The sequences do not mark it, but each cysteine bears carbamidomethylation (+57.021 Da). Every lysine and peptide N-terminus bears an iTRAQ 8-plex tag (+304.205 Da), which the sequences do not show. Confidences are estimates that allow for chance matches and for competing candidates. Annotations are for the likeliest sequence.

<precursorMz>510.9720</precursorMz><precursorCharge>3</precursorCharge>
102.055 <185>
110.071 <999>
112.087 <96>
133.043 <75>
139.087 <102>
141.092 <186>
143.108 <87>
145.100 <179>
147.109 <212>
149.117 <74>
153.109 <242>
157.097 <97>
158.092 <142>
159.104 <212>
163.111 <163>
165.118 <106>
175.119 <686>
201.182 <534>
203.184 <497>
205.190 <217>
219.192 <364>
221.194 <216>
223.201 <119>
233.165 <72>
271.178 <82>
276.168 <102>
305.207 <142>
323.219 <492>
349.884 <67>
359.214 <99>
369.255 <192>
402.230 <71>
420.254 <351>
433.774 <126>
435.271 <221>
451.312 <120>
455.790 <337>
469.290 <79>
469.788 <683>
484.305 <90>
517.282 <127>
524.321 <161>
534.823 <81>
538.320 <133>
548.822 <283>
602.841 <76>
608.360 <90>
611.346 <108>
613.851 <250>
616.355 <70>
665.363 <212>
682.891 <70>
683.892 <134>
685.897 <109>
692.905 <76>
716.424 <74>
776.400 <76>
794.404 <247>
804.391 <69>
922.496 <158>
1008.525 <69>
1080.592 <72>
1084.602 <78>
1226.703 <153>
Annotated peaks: 102.055 -> immonium E; 112.087 -> immonium R-NH3; 158.092 -> y1-NH3+; 175.119 -> y1+; 271.178 -> y2-NH3+; 369.255 -> b1++; 433.774 -> b2++; 435.271 -> y3+; 484.305 -> b3++; 548.822 -> b4++; 613.851 -> b5-NH3++; 665.363 -> y5+; 776.400 -> y6-H2O+; 794.404 -> y6+; 1226.703 -> b5-NH3+
Hits:
  KETEFLR, 0.95
Mods: only the fixed ones
Calculated monoisotopic mass: 1529.9027 Da
Precursor mass error: -5.6 ppm
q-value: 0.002
Neutral mass: 1529.894 Da
Order taken from the database: F5-L6

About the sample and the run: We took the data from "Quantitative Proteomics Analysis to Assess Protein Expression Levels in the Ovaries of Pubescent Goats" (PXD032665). The sample is from Capra hircus. Peptides were generated by digestion with trypsin. The instrument used was Q Exactive HF.